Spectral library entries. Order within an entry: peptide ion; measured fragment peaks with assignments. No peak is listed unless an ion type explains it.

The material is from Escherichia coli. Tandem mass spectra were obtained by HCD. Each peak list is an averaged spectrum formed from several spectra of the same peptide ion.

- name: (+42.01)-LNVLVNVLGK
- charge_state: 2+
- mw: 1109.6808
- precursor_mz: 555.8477
m/z | RA | Annotation
270.145 | 1.00 | b_2
742.482 | 0.80 | y_7
128.107 | 0.75 | a_1
629.397 | 0.67 | y_6
841.551 | 0.49 | y_8
530.329 | 0.31 | y_5
317.218 | 0.25 | y_3
204.135 | 0.24 | y_2
426.271 | 0.22 | NVLV internal
214.120 | 0.18 | NV internal
252.135 | 0.18 | b_2-H2O
186.124 | 0.16 | y_2-H2O
327.203 | 0.14 | NVL internal
253.118 | 0.13 | b_2-NH3
313.187 | 0.11 | VNV internal
955.595 | 0.10 | y_9
416.288 | 0.09 | y_4
482.296 | 0.08 | b_4
242.150 | 0.07 | a_2
147.113 | 0.06 | y_1
129.102 | 0.06 | y_1-H2O
352.185 | 0.05 | b_3-NH3
465.272 | 0.05 | b_4-NH3
351.204 | 0.04 | b_3-H2O
Assignment confidence: 0.99